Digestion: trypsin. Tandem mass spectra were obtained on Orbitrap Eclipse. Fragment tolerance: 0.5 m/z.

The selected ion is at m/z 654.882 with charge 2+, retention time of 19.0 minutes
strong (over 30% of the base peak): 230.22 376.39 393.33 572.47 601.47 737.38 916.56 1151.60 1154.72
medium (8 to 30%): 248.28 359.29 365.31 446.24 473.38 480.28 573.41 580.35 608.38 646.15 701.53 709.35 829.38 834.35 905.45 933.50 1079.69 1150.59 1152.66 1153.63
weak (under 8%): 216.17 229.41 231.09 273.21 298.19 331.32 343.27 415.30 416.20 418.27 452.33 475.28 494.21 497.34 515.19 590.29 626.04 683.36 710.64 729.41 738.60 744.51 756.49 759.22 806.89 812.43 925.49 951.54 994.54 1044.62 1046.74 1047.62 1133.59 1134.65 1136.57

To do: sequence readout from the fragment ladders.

Neutral precursor mass: 1307.749 Da, from m/z 654.882 at charge 2+.

Stepping through the y ions from the C-terminus, beginning from water plus a proton (19.018):
y1 376.39: +357.37 = K(+229.16)
y2 475.28: +98.89 = V
y3 572.47: +97.19 = P
y4 701.53: +129.06 = E
y6 916.56: +215.03 = a mass that would fit N + T, or Q + S
What remains between the final y ion and the whole peptide (MH+)? 392.20 = Y with the terminal +229.16

Stepping through the b ions from the N-terminus, beginning from a proton (1.007):
b1 393.33: +392.32 = Y with the terminal +229.16
b2 480.28: +86.95 = S
b3 608.38: +128.10 = Q
b4 737.38: +129.00 = E
b5 834.35: +96.97 = P
b6 933.50: +99.15 = V
How far from the last b ion to MH+ minus water? 357.25 = K(+229.16)

So the match is [TMT6plex]-YSQEPVK[TMT6plex], and its mass works out to 1307.749 Da.

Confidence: 99%
Peak labels: 359.29 = y1-NH3, 365.31 = a1, 376.39 = y1, 393.33 = b1, 415.30 = y5++, 452.33 = a2, 475.28 = y2, 480.28 = b2, 572.47 = y3, 573.41 = y3 M+1, 580.35 = a3, 590.29 = b3-H2O, 608.38 = b3, 646.15 = precursor-H2O++, 701.53 = y4, 737.38 = b4, 812.43 = y5-NH3, 834.35 = b5, 916.56 = y6, 933.50 = b6